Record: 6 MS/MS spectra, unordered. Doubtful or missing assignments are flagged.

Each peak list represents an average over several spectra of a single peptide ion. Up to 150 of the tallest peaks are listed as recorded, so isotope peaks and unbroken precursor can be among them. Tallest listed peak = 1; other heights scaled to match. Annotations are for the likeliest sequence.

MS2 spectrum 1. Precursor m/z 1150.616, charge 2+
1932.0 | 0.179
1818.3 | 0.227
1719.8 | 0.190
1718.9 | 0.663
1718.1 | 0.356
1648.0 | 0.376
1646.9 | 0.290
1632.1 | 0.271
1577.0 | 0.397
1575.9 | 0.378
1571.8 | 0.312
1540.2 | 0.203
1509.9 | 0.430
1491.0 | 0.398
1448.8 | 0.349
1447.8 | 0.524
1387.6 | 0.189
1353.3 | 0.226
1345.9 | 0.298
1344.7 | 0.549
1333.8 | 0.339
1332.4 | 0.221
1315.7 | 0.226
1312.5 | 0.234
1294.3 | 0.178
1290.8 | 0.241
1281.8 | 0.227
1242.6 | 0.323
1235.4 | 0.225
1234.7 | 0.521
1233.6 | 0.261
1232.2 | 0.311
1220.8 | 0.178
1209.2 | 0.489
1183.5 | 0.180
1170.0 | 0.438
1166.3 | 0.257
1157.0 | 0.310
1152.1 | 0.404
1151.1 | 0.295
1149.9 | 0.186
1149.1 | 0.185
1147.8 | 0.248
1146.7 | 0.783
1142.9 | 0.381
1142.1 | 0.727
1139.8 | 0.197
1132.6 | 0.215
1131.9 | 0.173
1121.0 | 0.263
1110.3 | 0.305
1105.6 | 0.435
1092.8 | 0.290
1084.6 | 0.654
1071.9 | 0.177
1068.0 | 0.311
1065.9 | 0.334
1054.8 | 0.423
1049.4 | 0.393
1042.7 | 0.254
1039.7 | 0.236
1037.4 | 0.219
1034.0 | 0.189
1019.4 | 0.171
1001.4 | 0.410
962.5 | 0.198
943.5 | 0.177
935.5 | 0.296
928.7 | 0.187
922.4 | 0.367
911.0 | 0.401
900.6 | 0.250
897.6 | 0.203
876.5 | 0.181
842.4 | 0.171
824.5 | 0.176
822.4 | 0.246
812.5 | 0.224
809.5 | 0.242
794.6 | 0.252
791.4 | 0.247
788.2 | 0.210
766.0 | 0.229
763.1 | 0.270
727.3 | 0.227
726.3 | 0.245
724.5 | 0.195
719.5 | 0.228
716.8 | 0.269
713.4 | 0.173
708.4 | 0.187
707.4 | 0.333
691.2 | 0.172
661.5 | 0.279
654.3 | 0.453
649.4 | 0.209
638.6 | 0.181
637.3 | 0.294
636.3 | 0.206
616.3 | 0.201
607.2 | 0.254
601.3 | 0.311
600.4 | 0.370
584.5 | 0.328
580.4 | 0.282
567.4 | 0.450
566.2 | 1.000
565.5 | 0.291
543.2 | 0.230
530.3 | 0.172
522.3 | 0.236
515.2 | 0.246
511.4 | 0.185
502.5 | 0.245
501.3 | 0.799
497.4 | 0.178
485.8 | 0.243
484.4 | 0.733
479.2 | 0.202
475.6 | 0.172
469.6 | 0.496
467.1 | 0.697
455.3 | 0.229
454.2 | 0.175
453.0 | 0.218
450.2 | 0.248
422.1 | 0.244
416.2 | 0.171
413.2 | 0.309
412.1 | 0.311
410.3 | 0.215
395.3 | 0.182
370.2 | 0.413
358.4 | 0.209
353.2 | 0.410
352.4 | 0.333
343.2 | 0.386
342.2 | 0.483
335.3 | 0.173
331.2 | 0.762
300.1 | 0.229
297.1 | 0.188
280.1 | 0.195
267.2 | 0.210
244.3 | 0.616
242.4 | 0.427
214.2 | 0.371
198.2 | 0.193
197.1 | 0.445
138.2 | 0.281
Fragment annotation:
y2+ 244.3
y3+ 331.2
y5+ 501.3
y6+ 600.4
y7+ 713.4
y9+ 928.7
y11+ 1146.7
y12+ 1233.6
y14+ 1447.8
y14++ 724.5
y15+ 1575.9
y16+ 1646.9
y17+ 1718.1
b2+ 242.4
b3+ 370.2
b4+ 484.4
b6+ 654.3
b3-NH3+ 353.2
b5-NH3+ 566.2
b6-H2O+ 636.3
b6-NH3+ 637.3
b7-H2O+ 707.4
a2+ 214.2
a3+ 342.2
a10+ 1039.7
prec-H2O++ 1142.1
y5+ 13C 502.5
b5-NH3+ 13C 567.4
y11+ 13C 1147.8
y14+ 13C 1448.8
y15+ 13C 1577.0
Best hit: QLQNVAAQDVSAFSQIVAVSPK
Est. probability: 99%

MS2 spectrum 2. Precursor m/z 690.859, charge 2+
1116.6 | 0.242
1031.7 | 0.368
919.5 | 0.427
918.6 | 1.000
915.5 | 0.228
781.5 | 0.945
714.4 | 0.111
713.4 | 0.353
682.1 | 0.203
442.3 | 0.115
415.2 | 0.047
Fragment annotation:
y7+ 781.5
y8+ 918.6
y9+ 1031.7
b6+ 713.4
b8+ 915.5
prec-H2O++ 682.1
b6+ 13C 714.4
y8+ 13C 919.5
Best hit: GYEIHISDEAL[Label:13C(6)]K
Est. probability: 90%

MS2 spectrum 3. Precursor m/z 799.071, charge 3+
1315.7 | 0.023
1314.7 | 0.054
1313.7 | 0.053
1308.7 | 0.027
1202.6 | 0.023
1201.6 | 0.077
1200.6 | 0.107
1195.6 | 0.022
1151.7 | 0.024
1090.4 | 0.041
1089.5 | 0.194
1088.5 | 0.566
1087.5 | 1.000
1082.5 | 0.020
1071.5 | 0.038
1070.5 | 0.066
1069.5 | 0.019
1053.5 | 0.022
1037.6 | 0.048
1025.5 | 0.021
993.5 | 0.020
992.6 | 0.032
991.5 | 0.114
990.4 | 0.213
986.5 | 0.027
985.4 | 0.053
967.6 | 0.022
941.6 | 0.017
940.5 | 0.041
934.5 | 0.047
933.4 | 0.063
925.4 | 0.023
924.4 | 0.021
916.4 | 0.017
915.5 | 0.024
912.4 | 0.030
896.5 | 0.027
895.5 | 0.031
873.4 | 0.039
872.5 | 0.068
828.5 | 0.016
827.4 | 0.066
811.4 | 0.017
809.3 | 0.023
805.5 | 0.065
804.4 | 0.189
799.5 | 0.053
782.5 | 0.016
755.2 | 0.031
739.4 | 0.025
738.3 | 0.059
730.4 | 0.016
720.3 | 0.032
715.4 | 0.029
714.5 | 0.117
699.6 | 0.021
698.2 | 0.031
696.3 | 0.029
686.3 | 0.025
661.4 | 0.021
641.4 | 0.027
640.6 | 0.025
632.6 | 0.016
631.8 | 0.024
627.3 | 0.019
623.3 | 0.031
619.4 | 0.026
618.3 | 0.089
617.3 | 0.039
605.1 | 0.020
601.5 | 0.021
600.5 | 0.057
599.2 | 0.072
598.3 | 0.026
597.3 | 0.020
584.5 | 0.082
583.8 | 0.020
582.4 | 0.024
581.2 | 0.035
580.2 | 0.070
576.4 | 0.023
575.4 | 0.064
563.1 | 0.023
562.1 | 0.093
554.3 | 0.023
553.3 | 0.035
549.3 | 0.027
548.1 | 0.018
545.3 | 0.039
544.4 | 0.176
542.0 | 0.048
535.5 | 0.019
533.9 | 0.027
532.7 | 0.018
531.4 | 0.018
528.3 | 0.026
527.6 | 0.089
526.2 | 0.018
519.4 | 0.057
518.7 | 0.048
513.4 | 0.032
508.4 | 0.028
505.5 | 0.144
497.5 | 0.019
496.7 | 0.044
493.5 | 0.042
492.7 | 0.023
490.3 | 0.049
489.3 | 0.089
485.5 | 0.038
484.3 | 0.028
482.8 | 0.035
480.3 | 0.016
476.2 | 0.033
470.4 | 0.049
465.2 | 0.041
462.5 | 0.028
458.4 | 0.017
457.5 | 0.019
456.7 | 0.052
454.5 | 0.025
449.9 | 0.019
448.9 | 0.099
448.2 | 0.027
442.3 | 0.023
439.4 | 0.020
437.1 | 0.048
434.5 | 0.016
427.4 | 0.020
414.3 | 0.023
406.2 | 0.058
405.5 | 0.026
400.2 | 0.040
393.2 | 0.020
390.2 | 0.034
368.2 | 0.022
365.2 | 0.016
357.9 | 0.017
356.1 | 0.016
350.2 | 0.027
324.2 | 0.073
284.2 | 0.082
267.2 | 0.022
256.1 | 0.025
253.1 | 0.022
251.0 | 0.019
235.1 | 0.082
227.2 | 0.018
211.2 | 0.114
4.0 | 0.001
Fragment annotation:
y3+ 390.2
y4+ 489.3
y5+ 618.3
y6+ 804.4
y7+ 933.4
y8+ 990.4
y9+ 1087.5
y9++ 544.4
y10+ 1200.6
y18+++ 714.5
b3+ 256.1
b6+ 623.3
b7+ 738.3
b11+ 1195.6
b11++ 598.3
b12+ 1308.7
y7-H2O+ 915.5
b7-H2O+ 720.3
y5+ 13C 619.4
b7+ 13C 739.4
y6+ 13C 805.5
y7-H2O+ 13C 916.4
y7+ 13C 934.5
y8+ 13C 991.5
y9+ 13C 1088.5
y10+ 13C 1201.6
Best hit: ASPHDDDKPIL[Label:13C(6)]LPGEWEVNTR
Est. probability: 99%

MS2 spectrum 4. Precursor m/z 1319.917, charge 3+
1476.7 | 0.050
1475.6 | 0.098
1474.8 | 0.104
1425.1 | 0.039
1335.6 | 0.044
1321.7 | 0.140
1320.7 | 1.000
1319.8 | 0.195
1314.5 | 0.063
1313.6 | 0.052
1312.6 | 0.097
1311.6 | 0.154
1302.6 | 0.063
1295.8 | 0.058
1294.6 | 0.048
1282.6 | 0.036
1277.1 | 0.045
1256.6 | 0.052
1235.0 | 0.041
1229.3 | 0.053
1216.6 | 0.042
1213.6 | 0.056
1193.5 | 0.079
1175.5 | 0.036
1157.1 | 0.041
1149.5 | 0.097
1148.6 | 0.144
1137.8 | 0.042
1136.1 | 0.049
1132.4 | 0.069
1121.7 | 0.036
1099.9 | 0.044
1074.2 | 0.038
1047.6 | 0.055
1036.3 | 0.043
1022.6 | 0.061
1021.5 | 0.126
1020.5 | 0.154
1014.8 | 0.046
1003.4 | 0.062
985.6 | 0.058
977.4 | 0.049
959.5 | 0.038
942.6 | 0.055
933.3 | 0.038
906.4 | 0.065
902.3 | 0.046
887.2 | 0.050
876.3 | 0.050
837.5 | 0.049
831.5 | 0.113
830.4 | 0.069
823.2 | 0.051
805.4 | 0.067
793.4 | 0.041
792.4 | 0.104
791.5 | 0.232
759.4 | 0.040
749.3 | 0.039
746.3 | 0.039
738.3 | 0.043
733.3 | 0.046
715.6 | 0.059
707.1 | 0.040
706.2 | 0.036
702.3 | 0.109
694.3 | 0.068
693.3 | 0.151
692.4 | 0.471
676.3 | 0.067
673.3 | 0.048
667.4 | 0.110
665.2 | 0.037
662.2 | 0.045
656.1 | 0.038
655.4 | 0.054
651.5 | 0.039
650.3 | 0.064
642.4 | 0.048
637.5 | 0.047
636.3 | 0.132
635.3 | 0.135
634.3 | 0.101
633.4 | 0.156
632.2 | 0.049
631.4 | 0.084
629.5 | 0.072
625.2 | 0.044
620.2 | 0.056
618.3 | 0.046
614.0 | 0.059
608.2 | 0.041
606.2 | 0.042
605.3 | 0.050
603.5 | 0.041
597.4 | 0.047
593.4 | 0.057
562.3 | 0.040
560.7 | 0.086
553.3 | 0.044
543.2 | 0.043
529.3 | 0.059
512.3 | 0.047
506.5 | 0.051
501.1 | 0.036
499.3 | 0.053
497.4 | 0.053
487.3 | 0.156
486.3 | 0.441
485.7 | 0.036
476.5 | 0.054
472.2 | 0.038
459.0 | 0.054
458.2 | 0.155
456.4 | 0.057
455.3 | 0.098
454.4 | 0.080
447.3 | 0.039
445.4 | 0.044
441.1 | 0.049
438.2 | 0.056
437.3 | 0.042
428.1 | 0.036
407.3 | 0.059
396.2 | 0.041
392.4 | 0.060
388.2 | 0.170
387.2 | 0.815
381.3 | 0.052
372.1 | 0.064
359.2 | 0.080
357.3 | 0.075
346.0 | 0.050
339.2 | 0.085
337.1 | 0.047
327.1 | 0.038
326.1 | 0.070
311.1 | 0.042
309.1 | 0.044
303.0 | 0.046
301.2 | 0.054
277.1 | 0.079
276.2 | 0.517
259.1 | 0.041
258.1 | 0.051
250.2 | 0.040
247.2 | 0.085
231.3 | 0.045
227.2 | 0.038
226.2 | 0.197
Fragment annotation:
y2+ 276.2
y5+ 635.3
y6+ 692.4
y7+ 791.5
y8+ 906.4
y9+ 1020.5
y10+ 1148.6
y11+ 1311.6
y12+ 1474.8
b3+ 387.2
b4+ 486.3
b5+ 633.4
b8+ 977.4
b10+ 1193.5
b6-H2O+ 702.3
b7-H2O+ 831.5
b8-H2O+ 959.5
b10-H2O+ 1175.5
a3+ 359.2
b3+ 13C 388.2
b4+ 13C 487.3
y6+ 13C 693.3
y7+ 13C 792.4
y9+ 13C 1021.5
y10+ 13C 1149.5
y11+ 13C 1312.6
y12+ 13C 1475.6
Best hit: Q[Gln->pyro-Glu]FQVFSEQN[Deamidated]TSSYSAEPQLDVNYYQNDVGPFDTR
Est. probability: 70%
Runners-up: Q[Gln->pyro-Glu]FQVFSEQNTSSYSAEPQLDVN[Deamidated]YYQNDVGPFDTR [20%]; Q[Gln->pyro-Glu]FQVFSEQNTSSYSAEPQLDVNYYQN[Deamidated]DVGPFDTR [5%]

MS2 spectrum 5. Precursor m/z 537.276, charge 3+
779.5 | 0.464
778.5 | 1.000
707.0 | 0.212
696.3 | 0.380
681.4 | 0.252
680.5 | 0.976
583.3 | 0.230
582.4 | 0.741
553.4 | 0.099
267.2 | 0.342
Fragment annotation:
y8+ 778.5
b7+ 582.4
b7+ 13C 583.3
y8+ 13C 779.5
Best hit: GGHSGGEIHVGL[Label:13C(6)]GNANK
Est. probability: 60%

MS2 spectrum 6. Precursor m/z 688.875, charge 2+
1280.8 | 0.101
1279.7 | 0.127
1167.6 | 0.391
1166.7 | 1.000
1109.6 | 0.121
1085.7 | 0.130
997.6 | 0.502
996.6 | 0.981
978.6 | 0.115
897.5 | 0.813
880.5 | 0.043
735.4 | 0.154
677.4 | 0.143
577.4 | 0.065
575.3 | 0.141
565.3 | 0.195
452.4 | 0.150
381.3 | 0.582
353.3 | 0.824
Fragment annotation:
y7+ 677.4
y9+ 897.5
y10+ 996.6
y11+ 1109.6
y12+ 1166.7
y13+ 1279.7
b4+ 381.3
y9-NH3+ 880.5
y10-H2O+ 978.6
a4+ 353.3
a5+ 452.4
y10+ 13C 997.6
y12+ 13C 1167.6
y13+ 13C 1280.8
Best hit: PLGIVYGSDAVASK
Est. probability: 90%

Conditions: The origin of the sample is Escherichia coli. Precursors were fragmented using HCD. Low-resolution MS/MS; allow 0.5 m/z on fragment masses.